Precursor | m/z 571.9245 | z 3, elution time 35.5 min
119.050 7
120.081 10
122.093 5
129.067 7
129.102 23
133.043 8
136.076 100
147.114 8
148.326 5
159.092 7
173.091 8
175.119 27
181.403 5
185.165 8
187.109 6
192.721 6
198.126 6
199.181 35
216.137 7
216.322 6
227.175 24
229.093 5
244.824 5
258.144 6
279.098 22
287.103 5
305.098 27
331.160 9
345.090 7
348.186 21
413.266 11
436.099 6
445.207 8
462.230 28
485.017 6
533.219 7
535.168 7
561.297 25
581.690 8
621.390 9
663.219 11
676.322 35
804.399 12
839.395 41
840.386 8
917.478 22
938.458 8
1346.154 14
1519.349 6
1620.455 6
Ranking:
1) GADC(+57.02)C(+57.02)VLVYDVNNSK - 0.99
Elemental formula: C70H112N20O26S2 | Intensity explained: 53% | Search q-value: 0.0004 | Order not shown by the fragments: G1-A2, D3-V6, N13-S14
Assigned peaks: 129.067 is b2, 129.102 is y1-18, 133.043 is imm. C(cam), 136.076 is imm. Y, 147.114 is y1, 216.137 is y2-18, 229.093 is NN internal, 279.098 is YD internal, 331.160 is y3-17, 348.186 is y3, 445.207 is y4-17, 462.230 is y4, 533.219 is C(+57.02)C(+57.02)VL internal, 561.297 is y5, 663.219 is b6, 676.322 is y6, 839.395 is y7, 938.458 is y8

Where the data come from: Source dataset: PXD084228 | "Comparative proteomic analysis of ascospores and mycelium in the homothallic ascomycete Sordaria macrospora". The sample originates from Sordaria macrospora. The protein sample was treated with trypsin for digestion. Acquired on Q Exactive HF with HCD.